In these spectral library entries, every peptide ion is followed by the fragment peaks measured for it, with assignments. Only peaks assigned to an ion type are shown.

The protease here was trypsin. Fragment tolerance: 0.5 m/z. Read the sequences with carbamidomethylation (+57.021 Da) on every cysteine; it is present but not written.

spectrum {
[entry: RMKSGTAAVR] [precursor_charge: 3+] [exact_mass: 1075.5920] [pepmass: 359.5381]
M/Z;Int.;annotation
173.26;228;y3(2+)
175.26;58;y1
331.27;860;y7(2+) or b6(2+)
345.24;1000;y3
402.37;226;b8(2+)
416.29;773;y4 or b3
503.50;298;b4
661.55;144;y7 or b6
715.52;20;b7-17
732.58;183;b7
733.63;61;b7 13C
}
Estimated probability: 0.95

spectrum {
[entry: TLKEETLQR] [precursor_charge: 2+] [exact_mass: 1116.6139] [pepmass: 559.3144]
M/Z;Int.;annotation
175.01;41;y1
187.04;67;a2
215.12;28;b2
303.13;21;y2
343.16;19;b3
416.31;31;y3
452.37;976;y7(2+)
472.25;88;b4
517.28;93;y4
550.20;1000;parent-18(2+)
601.31;29;b5
628.27;38;y5-18
646.43;205;y5
647.43;75;y5 13C
775.40;412;y6
776.37;147;y6 13C
903.48;161;y7
904.55;70;y7 13C
915.47;55;a8
}
Estimated probability: 0.99